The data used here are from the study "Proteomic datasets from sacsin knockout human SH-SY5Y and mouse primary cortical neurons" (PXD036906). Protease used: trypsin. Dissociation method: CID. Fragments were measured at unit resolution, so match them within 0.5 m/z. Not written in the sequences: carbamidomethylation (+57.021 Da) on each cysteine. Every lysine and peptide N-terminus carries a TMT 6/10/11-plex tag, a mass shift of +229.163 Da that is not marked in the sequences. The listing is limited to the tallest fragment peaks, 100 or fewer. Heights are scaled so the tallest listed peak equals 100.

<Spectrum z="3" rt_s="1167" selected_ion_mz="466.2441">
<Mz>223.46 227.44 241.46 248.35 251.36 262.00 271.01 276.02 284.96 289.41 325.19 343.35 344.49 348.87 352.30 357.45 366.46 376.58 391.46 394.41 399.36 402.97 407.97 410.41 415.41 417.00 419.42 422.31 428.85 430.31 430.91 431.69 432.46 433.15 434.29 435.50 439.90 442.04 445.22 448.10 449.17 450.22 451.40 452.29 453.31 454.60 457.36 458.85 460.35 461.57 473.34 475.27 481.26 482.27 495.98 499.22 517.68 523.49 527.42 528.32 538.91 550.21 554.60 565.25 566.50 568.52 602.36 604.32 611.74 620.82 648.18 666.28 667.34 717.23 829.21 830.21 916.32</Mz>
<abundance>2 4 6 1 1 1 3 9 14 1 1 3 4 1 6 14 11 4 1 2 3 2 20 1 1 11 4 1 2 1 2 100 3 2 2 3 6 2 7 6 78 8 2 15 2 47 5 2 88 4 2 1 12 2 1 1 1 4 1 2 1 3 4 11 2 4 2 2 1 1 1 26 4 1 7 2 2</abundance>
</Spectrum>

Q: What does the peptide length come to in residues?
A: 9 amino acid residues.

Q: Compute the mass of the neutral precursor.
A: 1395.710 Da; that is (m/z − 1.00728) times 3.

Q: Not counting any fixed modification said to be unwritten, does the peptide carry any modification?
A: Modifications to report: none.

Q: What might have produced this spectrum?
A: NHSYTLYNR, 0.99

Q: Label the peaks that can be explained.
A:
m/z 452.29: y3
m/z 565.25: y4
m/z 666.28: y5
m/z 458.85: y7^2
m/z 481.26: b2
m/z 284.96: b3^2
m/z 366.46: b4^2
m/z 417.00: b5^2
m/z 473.34: b6^2
m/z 550.21: b3-H2O
m/z 357.45: b4-H2O^2
m/z 407.97: b5-H2O^2
m/z 460.35: prec-H2O^3
m/z 482.27: b2 iso1
m/z 667.34: y5 iso1

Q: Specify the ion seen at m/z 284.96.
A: That's b3^2 at m/z 284.96, in other words the first 3 residues (NHS), charge 2+.

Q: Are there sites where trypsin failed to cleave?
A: None were missed.

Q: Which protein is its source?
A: Melanoma-associated antigen E1 (Magee1, Q6PCZ4), residues 770 to 778.

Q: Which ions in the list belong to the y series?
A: y3, y4, y5 and y7.